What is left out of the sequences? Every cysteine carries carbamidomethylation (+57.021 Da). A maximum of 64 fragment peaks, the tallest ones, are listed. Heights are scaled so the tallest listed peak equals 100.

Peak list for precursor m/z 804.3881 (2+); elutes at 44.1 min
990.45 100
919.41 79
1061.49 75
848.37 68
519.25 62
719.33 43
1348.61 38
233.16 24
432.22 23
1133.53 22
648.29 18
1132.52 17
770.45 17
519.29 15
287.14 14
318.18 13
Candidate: LFSGAAAAAEAESGGGGGK (high)
Modifications: none | Chemical formula: C67H106N20O26 | Monoisotopic mass: 1606.7587 Da | Precursor error: +1.8 ppm | Matched intensity: 89% | From protein: Myosin-1 (Myh1, Q5SX40) | Termini: one end was not made by the enzyme
Ion assignments: 990.45 y12, 919.41 y11, 1061.49 y13, 848.37 y10, 519.25 y7, 719.33 y9, 233.16 a2, 432.22 y6, 1133.53 y14 13C, 648.29 y8, 1132.52 y14, 287.14 int. SGAA, 318.18 y4

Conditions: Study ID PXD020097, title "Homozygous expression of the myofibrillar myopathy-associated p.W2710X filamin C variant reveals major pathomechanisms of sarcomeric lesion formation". Origin (species): Mus musculus. Experimental condition: material: soleus muscle fiber sarcoplasm, laser-microdissected; extract: tryptic digest. The digest was prepared with trypsin. The mass spectrometer used for acquisition was Q Exactive.